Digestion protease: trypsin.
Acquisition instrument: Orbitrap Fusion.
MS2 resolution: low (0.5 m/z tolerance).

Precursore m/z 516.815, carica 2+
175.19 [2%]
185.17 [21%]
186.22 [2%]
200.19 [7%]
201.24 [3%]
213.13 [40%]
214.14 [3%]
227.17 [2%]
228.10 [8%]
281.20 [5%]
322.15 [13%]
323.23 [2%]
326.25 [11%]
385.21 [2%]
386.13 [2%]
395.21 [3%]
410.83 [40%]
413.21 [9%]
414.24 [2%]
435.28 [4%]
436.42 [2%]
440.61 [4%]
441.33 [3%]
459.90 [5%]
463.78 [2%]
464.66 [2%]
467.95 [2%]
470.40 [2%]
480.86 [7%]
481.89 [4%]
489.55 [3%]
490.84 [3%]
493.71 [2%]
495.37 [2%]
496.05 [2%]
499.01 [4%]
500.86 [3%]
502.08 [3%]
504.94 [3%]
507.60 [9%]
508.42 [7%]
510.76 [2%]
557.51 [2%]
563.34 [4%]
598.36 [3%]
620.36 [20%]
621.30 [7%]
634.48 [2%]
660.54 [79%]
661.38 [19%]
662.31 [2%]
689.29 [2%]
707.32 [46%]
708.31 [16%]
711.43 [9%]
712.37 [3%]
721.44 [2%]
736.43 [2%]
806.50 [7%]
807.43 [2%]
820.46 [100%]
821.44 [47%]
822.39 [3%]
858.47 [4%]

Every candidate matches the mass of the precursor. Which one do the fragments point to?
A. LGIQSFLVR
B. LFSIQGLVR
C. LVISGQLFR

Answer: C (LVISGQLFR).

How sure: 99%
Explained peaks:
a2+	185.17
b2+	213.13
y2+	322.15
b3+	326.25
a4+	385.21
b4-H2O+	395.21
y7++	410.83
b4+	413.21
b4+ iso1	414.24
y3+	435.28
b5+	470.40
precursor-H2O++	507.60
y4+	563.34
b6+	598.36
y5+	620.36
y5+ iso1	621.30
y6+	707.32
y6+ iso1	708.31
b7+	711.43
b7+ iso1	712.37
y7+	820.46
y7+ iso1	821.44
b8+	858.47